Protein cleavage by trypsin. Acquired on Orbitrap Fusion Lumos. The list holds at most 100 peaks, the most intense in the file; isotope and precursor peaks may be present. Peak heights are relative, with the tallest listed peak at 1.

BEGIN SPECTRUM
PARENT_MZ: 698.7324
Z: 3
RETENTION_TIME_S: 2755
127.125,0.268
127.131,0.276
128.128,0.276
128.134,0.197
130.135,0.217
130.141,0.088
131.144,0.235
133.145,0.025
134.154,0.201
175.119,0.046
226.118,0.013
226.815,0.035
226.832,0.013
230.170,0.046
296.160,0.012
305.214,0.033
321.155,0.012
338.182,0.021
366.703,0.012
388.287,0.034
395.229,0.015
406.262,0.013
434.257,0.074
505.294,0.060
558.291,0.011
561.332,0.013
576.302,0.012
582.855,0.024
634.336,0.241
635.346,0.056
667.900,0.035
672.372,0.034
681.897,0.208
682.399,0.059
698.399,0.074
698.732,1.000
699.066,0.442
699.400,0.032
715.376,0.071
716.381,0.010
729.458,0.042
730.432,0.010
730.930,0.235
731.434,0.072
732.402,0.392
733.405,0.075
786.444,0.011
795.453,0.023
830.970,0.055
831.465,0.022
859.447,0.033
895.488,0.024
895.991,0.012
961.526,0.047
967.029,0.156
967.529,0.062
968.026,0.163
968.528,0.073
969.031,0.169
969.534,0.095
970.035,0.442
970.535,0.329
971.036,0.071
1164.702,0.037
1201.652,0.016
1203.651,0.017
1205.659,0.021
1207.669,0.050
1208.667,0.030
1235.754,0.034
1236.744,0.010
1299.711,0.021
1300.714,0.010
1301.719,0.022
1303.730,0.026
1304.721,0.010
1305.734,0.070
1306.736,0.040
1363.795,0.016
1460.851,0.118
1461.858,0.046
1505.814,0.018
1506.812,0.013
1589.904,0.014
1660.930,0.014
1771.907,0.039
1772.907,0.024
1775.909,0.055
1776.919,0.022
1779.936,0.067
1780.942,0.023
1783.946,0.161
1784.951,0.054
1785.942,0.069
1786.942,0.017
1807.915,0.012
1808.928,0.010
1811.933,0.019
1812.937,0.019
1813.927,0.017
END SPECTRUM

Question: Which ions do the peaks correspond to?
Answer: 127.125 is tag reporter, 127.131 is tag reporter, 128.128 is tag reporter, 128.134 is tag reporter, 130.135 is tag reporter, 130.141 is tag reporter, 131.144 is tag reporter, 133.145 is tag reporter, 134.154 is tag reporter, 175.119 is y1, 226.118 is int(PQ), 296.160 is int(PPT), 305.214 is tag ion, 321.155 is y2-NH3, 338.182 is y2, 366.703 is y6++, 395.229 is int(PPTV), 406.262 is a1, 434.257 is b1, 505.294 is b2, 558.291 is int(PPTVY), 582.855 is y7++, 634.336 is b3, 681.897 is b7++, 682.399 is b7++ isotope, 698.732 is p+++, 699.066 is p+++ isotope, 699.400 is p+++ 2nd isotope, 715.376 is y6-NH3, 716.381 is y6-NH3 isotope, 729.458 is int(PQAK(tmtpro)), 730.930 is y10++, 731.434 is y10++ isotope, 732.402 is y6, 733.405 is y6 isotope, 786.444 is y11-H2O++, 795.453 is y11++, 830.970 is y12++, 831.465 is y12++ isotope, 859.447 is b5, 1164.702 is y7, 1363.795 is y9, 1460.851 is y10, 1461.858 is y10 isotope, 1589.904 is y11, 1660.930 is y12

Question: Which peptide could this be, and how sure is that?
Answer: (tmtpro)-EAEPQAK(tmtpro)PPTVYR [99%]

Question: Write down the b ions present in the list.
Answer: b1, b2, b3, b5 and b7.

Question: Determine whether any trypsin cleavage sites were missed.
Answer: None.

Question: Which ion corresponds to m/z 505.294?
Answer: At m/z 505.294 the ion is b2, which denotes the first 2 residues (EA), charge 1+.

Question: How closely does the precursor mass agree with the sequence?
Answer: The theoretical m/z is 698.7328, which gives an error of -0.6 ppm.